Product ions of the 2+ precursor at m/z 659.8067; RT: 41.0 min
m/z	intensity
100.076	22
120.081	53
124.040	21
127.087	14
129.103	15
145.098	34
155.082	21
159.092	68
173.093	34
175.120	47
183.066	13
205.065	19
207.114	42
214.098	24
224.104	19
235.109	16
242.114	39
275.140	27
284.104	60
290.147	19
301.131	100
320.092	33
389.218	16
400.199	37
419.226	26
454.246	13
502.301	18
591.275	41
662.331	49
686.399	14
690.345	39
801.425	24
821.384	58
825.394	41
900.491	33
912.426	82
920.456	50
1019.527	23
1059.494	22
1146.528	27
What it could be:
- ATSFSYC[Carbamidomethyl]LVDR	high
Molecular formula: C57H87N15O19S | Theoretical neutral mass: 1317.6023 Da | Precursor error: -2.6 ppm | Neutral mass: 1317.599 Da
Interpreted peaks:
120.081	imm. F
145.098	a2
155.082	b2-H2O
173.093	b2
175.120	y1
242.114	b3-H2O
290.147	y2
389.218	y3
502.301	y4
662.331	y5
825.394	y6
912.426	y7
1059.494	y8
1146.528	y9
Probable second peptide in the scan: WNVVMVGDGQSK/2 at m/z 660.32, with b2 301.131, b3 400.199, y4 419.226, y6 591.275, y7 690.345, y8 821.384, y9 920.456, y10 1019.527

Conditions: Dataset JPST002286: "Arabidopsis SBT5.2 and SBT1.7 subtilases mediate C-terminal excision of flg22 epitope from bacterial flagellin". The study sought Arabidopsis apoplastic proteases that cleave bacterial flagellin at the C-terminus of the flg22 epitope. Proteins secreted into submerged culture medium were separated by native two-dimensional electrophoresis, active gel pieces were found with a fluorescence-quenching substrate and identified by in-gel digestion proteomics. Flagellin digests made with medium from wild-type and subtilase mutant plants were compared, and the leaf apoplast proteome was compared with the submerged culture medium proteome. Conditions of this sample: organism: Arabidopsis thaliana; strain: Columbia; material: submerged culture medium; genotype: wild type; medium: B5 liquid medium with 1% sucrose; extract: Lys-C/trypsin digest. Cleavage enzyme: trypsin. Fragmentation by HCD; spectra measured on Q Exactive.